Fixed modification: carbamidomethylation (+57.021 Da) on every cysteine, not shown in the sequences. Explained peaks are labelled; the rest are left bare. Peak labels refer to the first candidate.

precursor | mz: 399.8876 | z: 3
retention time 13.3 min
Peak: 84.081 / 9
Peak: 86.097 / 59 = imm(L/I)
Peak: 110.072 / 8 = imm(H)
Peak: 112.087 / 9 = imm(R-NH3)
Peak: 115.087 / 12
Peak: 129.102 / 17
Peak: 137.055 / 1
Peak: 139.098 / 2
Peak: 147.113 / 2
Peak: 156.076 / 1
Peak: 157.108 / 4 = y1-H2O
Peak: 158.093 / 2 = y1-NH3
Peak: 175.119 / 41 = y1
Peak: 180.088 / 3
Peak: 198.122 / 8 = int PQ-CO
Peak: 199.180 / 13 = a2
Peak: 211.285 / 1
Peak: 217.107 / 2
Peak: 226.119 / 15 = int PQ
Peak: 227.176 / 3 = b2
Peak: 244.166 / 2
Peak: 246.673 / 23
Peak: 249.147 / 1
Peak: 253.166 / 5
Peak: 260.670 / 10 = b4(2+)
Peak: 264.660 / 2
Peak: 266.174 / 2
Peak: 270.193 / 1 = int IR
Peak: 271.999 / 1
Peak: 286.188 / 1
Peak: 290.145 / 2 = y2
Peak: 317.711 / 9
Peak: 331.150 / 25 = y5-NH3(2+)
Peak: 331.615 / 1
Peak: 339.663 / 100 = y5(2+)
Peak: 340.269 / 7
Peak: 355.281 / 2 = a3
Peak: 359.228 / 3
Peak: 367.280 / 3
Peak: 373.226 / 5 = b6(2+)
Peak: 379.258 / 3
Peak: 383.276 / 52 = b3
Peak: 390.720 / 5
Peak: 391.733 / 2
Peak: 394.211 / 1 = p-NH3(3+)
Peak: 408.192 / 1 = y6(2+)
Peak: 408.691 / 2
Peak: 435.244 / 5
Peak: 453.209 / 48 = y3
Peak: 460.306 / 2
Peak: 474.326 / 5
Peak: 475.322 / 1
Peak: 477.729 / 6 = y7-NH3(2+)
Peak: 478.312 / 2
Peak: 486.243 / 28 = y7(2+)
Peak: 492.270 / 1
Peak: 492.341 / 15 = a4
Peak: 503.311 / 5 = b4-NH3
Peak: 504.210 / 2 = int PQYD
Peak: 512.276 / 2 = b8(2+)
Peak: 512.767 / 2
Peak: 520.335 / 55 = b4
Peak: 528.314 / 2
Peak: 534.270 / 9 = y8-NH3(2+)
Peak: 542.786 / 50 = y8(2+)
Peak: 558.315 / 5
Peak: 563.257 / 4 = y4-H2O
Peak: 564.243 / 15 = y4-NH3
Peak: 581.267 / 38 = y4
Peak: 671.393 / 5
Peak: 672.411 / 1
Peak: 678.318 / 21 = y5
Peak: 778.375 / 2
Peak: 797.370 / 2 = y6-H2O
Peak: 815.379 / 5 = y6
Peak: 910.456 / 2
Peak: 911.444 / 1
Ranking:
- IIRHPQYDR (confident, 99%)
Mods: none
Formula: C53H84N18O14
Calculated monoisotopic mass: 1196.6414 Da
Precursor mass error: -0.4 ppm
Matched intensity: 81%
Bond coverage: 8 of 8
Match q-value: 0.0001
Taxon: Homo sapiens
Precursor neutral mass: 1196.641 Da
Order taken from the database: none

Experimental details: The protease used was trypsin.